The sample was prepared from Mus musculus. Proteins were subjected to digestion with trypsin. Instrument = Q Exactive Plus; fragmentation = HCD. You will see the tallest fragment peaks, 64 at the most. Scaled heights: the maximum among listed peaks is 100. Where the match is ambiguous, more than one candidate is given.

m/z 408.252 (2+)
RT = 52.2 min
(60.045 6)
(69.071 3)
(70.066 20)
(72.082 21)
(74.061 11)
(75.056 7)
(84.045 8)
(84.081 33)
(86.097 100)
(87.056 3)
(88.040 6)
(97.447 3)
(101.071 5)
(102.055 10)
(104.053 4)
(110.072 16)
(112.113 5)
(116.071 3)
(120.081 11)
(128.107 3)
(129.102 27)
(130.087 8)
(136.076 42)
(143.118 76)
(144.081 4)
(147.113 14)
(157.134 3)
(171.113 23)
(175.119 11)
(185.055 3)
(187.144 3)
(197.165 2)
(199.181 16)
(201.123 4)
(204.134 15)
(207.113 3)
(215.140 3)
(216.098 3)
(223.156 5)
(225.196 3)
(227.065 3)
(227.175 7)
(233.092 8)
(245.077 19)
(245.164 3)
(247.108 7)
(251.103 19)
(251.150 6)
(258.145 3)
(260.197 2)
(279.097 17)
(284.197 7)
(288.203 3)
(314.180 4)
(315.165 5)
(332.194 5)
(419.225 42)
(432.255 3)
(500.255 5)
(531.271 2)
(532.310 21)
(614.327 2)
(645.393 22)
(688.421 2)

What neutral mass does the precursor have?
Neutral mass = 2 × (m/z − 1.00728) = 814.489 Da.

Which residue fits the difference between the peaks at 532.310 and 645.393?
Here the gap is 113.083, a match for leucine or isoleucine (L/I) with its residue mass of 113.084.

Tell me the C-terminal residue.
Lysine, K.

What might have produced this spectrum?
- GILISQGK - 0.99

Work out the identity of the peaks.
y1 147.113
y2 204.134
y3 332.194
y4 419.225
y5 532.310
y6 645.393
b2 171.113
b3 284.197
y1-H2O 129.102
y1-NH3 130.087
y3-H2O 314.180
y3-NH3 315.165
y5-NH3 2+ 258.145
a2 143.118
int(IL-CO) 199.181
int(IS) 201.123
int(SQ) 216.098
int(IL) 227.175
immonium S 60.045
immonium Q-NH3 84.045
immonium K-NH3 84.081
immonium L/I 86.097
immonium Q 101.071